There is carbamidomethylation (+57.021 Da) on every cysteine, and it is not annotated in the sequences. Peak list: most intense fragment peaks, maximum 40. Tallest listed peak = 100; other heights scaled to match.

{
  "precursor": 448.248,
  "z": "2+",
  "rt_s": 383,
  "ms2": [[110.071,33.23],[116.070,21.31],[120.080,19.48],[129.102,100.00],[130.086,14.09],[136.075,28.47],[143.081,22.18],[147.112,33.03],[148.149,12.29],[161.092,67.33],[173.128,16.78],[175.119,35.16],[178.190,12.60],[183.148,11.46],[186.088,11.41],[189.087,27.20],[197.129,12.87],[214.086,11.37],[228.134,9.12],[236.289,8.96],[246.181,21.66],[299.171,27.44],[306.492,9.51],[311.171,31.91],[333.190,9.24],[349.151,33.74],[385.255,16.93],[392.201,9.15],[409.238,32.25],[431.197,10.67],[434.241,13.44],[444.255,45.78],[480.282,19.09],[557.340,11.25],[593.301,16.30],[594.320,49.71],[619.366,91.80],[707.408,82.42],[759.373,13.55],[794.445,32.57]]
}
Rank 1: TSLNAYVK
How sure: 99%
Alternatives: none
Mods: none
Molecular formula: C40H66N10O13
Share of listed intensity explained: 52%
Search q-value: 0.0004
Order not shown by the fragments: none
Labelled peaks:
y1: 147.112
y2: 246.181
y3: 409.238
y4: 480.282
y5: 594.320
y6: 707.408
y7: 794.445
b2: 189.087
y1-H2O: 129.102
y1-NH3: 130.086
a2: 161.092
internal LNA: 299.171
internal NAY: 349.151
immonium Y: 136.075

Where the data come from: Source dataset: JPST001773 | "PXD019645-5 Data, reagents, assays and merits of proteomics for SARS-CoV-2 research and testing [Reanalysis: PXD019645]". Proteolysis was carried out with trypsin. MS instrument: Orbitrap Fusion Lumos.